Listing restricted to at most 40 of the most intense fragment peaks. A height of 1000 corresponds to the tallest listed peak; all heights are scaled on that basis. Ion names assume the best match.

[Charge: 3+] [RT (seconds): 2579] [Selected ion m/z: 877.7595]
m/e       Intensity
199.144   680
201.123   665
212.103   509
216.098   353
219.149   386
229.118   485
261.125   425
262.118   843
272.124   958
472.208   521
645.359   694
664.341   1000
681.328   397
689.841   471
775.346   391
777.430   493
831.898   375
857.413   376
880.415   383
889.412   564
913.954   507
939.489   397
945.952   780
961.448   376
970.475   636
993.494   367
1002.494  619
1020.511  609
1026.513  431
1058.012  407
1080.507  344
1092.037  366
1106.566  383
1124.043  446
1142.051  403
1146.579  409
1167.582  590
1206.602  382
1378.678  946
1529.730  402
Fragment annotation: 272.124 -> b3; 472.208 -> y3; 775.346 -> y12++; 831.898 -> y13++; 857.413 -> y14-CH4SO++; 880.415 -> y14-H2O++; 889.412 -> y14++; 913.954 -> y15-CH4SO++; 945.952 -> y15++; 993.494 -> y16-H2O++; 1002.494 -> y16++; 1058.012 -> y17-NH3++; 1092.037 -> y18-CH4SO++; 1124.043 -> y18++; 1146.579 -> y9-CH4SO
Candidates:
  GVDLDQLLDLSHDHLM[Oxidation]ELVHC[Carbamidomethyl]R (0.90)
Mass error: -0.5 ppm; Intensity explained: 36%; Bond coverage: 8 of 21; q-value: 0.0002; Neutral mass: 2630.257 Da; Order taken from the database: G1-D3, D5-Q6, S11-V19, H20-R22

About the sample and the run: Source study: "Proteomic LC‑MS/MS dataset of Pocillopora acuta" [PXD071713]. Origin (species): Pocillopora acuta. The sample was digested using trypsin. Fragmentation was carried out by HCD, with Q Exactive HF as the instrument.